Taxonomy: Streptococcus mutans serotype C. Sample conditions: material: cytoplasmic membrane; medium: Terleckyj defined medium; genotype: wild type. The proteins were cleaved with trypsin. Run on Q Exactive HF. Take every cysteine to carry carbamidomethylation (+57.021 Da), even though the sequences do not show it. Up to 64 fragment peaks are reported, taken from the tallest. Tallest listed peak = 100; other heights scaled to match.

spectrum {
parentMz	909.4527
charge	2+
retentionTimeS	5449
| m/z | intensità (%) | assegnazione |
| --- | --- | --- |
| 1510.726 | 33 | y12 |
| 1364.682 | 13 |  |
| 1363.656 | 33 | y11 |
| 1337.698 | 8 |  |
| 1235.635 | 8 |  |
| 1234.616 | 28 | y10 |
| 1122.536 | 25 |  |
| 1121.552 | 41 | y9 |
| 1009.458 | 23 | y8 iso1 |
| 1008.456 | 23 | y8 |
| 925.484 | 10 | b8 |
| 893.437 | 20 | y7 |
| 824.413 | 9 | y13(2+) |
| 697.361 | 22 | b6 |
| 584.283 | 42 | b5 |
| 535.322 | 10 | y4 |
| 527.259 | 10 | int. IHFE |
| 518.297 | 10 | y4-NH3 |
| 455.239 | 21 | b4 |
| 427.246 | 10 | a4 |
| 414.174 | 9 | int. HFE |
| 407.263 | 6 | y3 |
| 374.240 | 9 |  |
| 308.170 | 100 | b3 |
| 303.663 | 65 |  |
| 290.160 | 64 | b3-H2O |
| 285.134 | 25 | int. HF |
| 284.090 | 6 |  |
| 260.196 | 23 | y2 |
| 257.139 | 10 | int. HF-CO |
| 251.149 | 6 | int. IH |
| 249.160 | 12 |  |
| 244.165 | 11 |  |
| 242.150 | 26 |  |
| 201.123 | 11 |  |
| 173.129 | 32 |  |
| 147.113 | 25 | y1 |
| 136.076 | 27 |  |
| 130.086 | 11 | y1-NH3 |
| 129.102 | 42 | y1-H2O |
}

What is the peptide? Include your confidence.
GIHFEILDENDQFLK - 99%